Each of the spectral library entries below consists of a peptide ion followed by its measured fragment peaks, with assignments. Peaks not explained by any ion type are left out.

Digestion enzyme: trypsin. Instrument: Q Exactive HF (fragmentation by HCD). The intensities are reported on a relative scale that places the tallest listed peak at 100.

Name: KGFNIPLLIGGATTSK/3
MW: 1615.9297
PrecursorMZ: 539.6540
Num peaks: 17
211.145 6 internal IP
234.146 6 y2
329.193 8 b6^2
335.193 8 y3
367.705 5 y8^2
543.297 7 b5-17
560.320 33 b5
564.299 13 y6
603.313 5 y7-18
621.322 100 y7
657.380 4 b6
734.406 29 y8
742.465 10 a7
770.458 68 b7
847.496 7 y9
855.544 9 a8
883.537 41 b8
Confidence: almost certain, 99%

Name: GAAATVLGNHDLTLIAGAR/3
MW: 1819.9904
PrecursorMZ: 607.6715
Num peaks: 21
175.120 44 y1
197.129 20 internal LT-18
200.103 98 b3
215.138 22 internal LT
303.177 30 y3
374.216 65 y4
487.301 46 y5
600.388 45 y6
610.831 26 y12-17^2
619.344 57 y12^2
675.880 98 y13^2
676.382 100 y13^2+i
701.435 62 y7
725.413 63 y14^2
775.943 89 y15^2
811.462 58 y16^2
814.507 56 y8
846.964 36 y17^2
929.539 69 y9
1066.592 39 y10
1237.681 35 y12
Confidence: almost certain, 99%

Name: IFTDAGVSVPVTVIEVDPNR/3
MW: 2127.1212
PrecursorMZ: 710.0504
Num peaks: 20
169.133 17 internal VP-28
197.130 8 internal VP
233.165 17 a2
243.135 9 internal IE
261.160 21 b2
280.166 30 internal PVT-18
298.176 12 internal PVT
386.216 100 y3
477.238 9 b4
501.247 12 y4
600.314 46 y5
704.357 14 b7
729.355 47 y6
773.386 26 b8-18
842.445 59 y7
872.459 22 b9-18
890.474 17 b9
941.508 17 y8
1042.558 32 y9
1238.675 21 y11
Confidence: almost certain, 99%